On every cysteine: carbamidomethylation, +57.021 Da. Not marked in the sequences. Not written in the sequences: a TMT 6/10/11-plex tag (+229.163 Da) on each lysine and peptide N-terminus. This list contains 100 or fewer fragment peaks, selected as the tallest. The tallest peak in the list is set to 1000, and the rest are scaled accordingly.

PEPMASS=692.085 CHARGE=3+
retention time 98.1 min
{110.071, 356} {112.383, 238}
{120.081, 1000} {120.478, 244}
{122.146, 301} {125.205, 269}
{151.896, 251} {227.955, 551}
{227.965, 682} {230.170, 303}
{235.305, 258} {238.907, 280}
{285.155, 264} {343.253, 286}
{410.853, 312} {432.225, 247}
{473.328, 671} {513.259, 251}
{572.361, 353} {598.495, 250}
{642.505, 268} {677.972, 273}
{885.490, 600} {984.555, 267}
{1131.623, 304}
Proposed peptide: LALENDVFIPIFPK - 90%
Modified residues: only the fixed ones
Monoisotopic mass: 2073.2280 Da
Backbone bonds with an ion: 5 of 13
Fragment ions: 120.081 = Imm-F; 230.170 = whole tag; 343.253 = b1; 473.328 = y2; 885.490 = b6; 984.555 = b7; 1131.623 = b8

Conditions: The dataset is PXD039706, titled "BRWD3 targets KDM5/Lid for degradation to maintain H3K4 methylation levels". This sample is of Drosophila melanogaster origin. The study asks how the Cul4-DDB1 substrate receptor BRWD3 controls H3K4 methylation in Drosophila. Anti-HA immunoprecipitates from embryos expressing BRWD3-HA and from Oregon-R control embryos (three biological replicates each) were TMT-labelled, pooled and analysed together to find BRWD3 interactors. Peptides were generated by digestion with trypsin. Spectra were acquired by HCD fragmentation; the instrument was Orbitrap Fusion.